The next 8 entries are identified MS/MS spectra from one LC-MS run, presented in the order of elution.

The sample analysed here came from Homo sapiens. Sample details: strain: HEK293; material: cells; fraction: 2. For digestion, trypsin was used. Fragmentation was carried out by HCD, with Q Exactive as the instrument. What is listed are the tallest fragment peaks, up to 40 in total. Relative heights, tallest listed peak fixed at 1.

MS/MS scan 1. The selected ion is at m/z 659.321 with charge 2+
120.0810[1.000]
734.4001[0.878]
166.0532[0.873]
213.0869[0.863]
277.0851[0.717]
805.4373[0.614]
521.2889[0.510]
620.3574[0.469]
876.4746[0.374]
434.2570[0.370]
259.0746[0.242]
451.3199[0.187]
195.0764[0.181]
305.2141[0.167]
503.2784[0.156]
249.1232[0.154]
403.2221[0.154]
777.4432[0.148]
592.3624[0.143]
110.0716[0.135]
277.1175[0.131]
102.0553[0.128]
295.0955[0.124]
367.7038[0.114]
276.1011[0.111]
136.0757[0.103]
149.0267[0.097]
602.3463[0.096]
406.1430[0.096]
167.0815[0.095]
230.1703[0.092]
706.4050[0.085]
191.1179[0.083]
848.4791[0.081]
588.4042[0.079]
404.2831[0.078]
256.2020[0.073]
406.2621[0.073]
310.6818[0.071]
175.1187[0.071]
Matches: {"[+304.2071]-ESVNAAFEM[+15.9949]": "almost certain"}
Formula: C50[13C]7H89N11[15N]2O20S
Calculated mass: 1316.6243 Da
Matched intensity: 71%
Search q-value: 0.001
Fragment ions:
120.0810 imm F
734.4001 b4
166.0532 y1
277.0851 y2-18
805.4373 b5
521.2889 b2
620.3574 b3
876.4746 b6
434.2570 b1
305.2141 cleaved tag
503.2784 b2-18
249.1232 int(FE-28)
777.4432 a5
592.3624 a3
277.1175 int(FE)
102.0553 imm E
295.0955 y2
602.3463 b3-18
706.4050 a4
848.4791 a6
406.2621 a1

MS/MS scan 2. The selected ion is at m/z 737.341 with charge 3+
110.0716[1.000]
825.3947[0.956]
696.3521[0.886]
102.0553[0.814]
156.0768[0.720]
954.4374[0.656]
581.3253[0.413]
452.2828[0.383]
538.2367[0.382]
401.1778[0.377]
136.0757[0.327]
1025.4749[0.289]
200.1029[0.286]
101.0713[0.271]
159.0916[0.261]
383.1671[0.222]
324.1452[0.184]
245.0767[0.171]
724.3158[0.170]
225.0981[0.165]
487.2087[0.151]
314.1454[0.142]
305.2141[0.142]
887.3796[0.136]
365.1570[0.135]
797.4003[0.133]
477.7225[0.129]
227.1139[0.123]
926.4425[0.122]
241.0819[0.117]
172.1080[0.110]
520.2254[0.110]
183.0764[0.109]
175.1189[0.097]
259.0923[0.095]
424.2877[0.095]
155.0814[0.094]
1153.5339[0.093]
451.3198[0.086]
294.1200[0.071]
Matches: {"[+304.2071]-FEDEEAQAVYWHSSAH": "almost certain"}
Formula: C93[13C]7H137N23[15N]2O32
Calculated mass: 2209.0037 Da
Matched intensity: 94%
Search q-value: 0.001
Fragment ions:
110.0716 imm H
825.3947 b4
696.3521 b3
102.0553 imm E
156.0768 y1
954.4374 b5
581.3253 b2
452.2828 b1
538.2367 y5
401.1778 y4
136.0757 imm Y
1025.4749 b6
200.1029 int(AQ)
101.0713 imm Q
159.0916 imm W
383.1671 y4-18
324.1452 int(WH)
245.0767 int(ED)
724.3158 y6
225.0981 int(HS)
487.2087 int(YWH)
314.1454 y3
305.2141 cleaved tag
887.3796 y7
797.4003 a4
227.1139 y2
926.4425 a5
241.0819 int(EE-18)
172.1080 int(AQ-28)
520.2254 y5-18
259.0923 int(EE)
424.2877 a1
1153.5339 b7

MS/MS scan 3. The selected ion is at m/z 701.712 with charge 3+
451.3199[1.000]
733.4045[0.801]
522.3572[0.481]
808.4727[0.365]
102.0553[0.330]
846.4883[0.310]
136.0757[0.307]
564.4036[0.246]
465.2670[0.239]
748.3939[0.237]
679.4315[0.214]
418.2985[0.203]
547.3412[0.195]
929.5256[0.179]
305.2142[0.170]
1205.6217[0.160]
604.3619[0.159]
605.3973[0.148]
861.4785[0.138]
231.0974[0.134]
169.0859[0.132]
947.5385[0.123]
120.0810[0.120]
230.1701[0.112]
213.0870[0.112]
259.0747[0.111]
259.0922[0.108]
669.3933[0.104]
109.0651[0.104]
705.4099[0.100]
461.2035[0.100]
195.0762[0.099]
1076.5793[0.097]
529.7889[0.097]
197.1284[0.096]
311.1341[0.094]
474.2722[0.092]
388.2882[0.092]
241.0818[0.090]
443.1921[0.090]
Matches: {"[+304.2071]-LEGELTEEVEM[+15.9949]AK[+304.2071] picked at isotope +1": "almost certain"}
Formula: C78[13C]14H154N16[15N]4O32S
Calculated mass: 2101.1110 Da
Matched intensity: 62%
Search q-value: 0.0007
Fragment ions:
451.3199 y1
733.4045 b4
522.3572 y2
102.0553 imm E
846.4883 b5
418.2985 b1
547.3412 b2
929.5256 b6-18
305.2142 cleaved tag
1205.6217 b8
604.3619 b3
605.3973 y3-64
231.0974 int(TE)
947.5385 b6
213.0870 int(TE-18)
259.0922 int(EE)
669.3933 y3
705.4099 a4
1076.5793 b7
241.0818 int(EE-18)

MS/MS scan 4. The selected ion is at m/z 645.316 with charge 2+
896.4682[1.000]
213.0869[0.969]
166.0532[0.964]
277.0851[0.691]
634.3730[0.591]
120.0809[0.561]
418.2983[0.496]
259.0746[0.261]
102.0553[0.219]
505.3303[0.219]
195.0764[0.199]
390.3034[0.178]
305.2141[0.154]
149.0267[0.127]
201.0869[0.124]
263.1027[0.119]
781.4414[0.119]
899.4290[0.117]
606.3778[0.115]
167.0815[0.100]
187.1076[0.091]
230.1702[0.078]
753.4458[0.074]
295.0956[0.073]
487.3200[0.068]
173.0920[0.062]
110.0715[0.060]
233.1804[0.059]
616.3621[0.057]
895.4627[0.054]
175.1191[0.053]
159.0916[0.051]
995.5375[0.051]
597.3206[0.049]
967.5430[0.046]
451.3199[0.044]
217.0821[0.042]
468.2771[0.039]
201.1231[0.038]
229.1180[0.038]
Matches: {"[+304.2071]-LSEFDVEM[+15.9949]": "almost certain"}
Formula: C50[13C]7H89N9[15N]2O20S
Calculated mass: 1288.6182 Da
Matched intensity: 70%
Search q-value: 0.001
Fragment ions:
896.4682 b5
166.0532 y1
277.0851 y2-18
634.3730 b3
120.0809 imm F
418.2983 b1
102.0553 imm E
505.3303 b2
390.3034 a1
305.2141 cleaved tag
263.1027 int(FD)
781.4414 b4
606.3778 a3
753.4458 a4
295.0956 y2
487.3200 b2-18
616.3621 b3-18
995.5375 b6
967.5430 a6
217.0821 int(SE)
201.1231 int(VE-28)
229.1180 int(VE)

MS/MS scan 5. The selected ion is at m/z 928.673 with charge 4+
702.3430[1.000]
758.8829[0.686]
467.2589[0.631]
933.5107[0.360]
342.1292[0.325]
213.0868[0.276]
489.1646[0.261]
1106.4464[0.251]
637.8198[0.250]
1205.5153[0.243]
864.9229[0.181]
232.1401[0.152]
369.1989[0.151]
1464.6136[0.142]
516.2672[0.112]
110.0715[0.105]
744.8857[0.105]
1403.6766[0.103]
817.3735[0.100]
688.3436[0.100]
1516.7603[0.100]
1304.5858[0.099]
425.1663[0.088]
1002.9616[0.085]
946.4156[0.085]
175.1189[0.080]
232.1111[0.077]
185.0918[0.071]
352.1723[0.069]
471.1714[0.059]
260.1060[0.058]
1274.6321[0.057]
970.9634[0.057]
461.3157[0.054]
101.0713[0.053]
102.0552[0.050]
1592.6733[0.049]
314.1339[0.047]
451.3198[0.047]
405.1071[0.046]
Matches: {"[+304.2071]-RPYPDPEDEIPDEM[+15.9949]IQC[+57.0215]VVC[+57.0215]EDWFHGR picked at isotope +2": "almost certain"}
Formula: C155[13C]7H238N40[15N]2O52S3
Calculated mass: 3708.6608 Da
Matched intensity: 94%
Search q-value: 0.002
Fragment ions:
702.3430 y5
758.8829 b10^2
467.2589 b5^2
933.5107 b5
342.1292 int(DPE)
213.0868 int(PD)
489.1646 int(PDEM[+15.9949])
1106.4464 y8
637.8198 b8^2
1205.5153 y9
864.9229 b12^2
232.1401 y2
369.1989 y3
1464.6136 y11
516.2672 y4
110.0715 imm H
1403.6766 b9
817.3735 y6
1516.7603 b10
1304.5858 y10
1002.9616 b14^2
946.4156 y7
175.1189 y1
232.1111 int(C[+57.0215]V-28)
185.0918 int(PD-28)
352.1723 y3-17
471.1714 int(PEDE)
260.1060 int(C[+57.0215]V)
1274.6321 b8
461.3157 b1
101.0713 imm Q
102.0552 imm E
1592.6733 y12
405.1071 int(C[+57.0215]ED)

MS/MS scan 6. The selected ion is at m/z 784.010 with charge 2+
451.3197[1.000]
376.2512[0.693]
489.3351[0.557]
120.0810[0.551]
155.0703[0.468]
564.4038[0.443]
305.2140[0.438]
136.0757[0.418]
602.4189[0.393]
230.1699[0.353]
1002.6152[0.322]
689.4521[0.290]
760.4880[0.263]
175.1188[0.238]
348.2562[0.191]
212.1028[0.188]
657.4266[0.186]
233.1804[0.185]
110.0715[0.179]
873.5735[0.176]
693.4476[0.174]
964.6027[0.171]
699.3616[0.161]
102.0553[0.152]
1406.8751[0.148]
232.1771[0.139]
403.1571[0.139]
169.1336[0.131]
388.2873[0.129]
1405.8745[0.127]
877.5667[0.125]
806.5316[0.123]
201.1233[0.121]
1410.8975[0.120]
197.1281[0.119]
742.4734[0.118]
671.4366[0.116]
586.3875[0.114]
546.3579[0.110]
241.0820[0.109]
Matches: {"[+304.2071]-ALLSALELK[+304.2071] picked at isotope +1": "almost certain"}
Formula: C60[13C]14H130N12[15N]4O19
Calculated mass: 1565.0049 Da
Matched intensity: 58%
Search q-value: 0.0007
Fragment ions:
451.3197 y1
376.2512 b1
489.3351 b2
564.4038 y2
305.2140 cleaved tag
602.4189 b3
1002.6152 b7
689.4521 b4
760.4880 b5
348.2562 a1
873.5735 b6
693.4476 y3
964.6027 y6
102.0553 imm E
877.5667 y5
806.5316 y4
201.1233 int(LS)
742.4734 b5-18
671.4366 b4-18

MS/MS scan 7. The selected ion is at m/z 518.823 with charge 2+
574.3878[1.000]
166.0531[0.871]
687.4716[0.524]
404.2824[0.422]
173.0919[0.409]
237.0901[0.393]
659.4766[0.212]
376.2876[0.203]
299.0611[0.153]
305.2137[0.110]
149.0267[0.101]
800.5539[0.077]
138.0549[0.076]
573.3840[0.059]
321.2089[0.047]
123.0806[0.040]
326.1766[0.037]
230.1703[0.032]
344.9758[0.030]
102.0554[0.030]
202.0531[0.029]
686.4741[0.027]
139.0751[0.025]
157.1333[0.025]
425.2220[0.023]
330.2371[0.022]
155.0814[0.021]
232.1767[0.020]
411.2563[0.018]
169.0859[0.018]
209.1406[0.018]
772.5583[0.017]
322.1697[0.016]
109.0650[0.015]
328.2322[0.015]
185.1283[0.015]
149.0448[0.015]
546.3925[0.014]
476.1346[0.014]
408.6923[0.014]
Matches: {"[+304.2071]-VLGILAM[+15.9949]": "highly likely"}
Formula: C41[13C]7H86N8[15N]2O12S
Calculated mass: 1035.6323 Da
Matched intensity: 83%
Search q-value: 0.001
Fragment ions:
574.3878 b3
166.0531 y1
687.4716 b4
404.2824 b1
173.0919 y2-64
237.0901 y2
659.4766 a4
376.2876 a1
305.2137 cleaved tag
800.5539 b5
102.0554 y1-64
157.1333 int(LA-28)
772.5583 a5
185.1283 int(LA)
546.3925 a3

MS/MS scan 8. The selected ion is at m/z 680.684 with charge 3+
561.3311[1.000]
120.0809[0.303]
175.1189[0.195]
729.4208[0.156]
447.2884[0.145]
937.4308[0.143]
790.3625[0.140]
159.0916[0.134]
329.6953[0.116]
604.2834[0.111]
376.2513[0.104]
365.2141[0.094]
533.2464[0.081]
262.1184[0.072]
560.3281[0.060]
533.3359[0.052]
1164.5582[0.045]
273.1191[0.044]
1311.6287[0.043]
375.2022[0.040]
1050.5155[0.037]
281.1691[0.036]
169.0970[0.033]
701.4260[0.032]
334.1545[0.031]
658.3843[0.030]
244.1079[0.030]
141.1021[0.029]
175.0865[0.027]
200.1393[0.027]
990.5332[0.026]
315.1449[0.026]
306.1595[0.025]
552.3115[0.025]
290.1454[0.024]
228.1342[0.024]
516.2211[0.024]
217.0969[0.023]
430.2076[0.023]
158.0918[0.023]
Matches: {"[+304.2071]-AANPAFNLFWAGWDR": "almost certain"}
Formula: C91[13C]7H135N23[15N]2O23
Calculated mass: 2039.0338 Da
Matched intensity: 89%
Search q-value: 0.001
Fragment ions:
561.3311 b3
120.0809 imm F
175.1189 y1
729.4208 b5
447.2884 b2
937.4308 y7
790.3625 y6
159.0916 imm W
604.2834 y5
376.2513 b1
533.2464 y4
262.1184 int(FN)
533.3359 a3
1164.5582 y9
273.1191 y2-17
1311.6287 y10
375.2022 int(FNL)
1050.5155 y8
169.0970 int(PA)
701.4260 a5
334.1545 int(FW)
658.3843 b4
244.1079 int(GW)
141.1021 int(PA-28)
200.1393 int(NL-28)
990.5332 b7
315.1449 int(WAG)
306.1595 int(FW-28)
290.1454 y2
228.1342 int(NL)
516.2211 y4-17
430.2076 int(NPAF)
158.0918 y1-17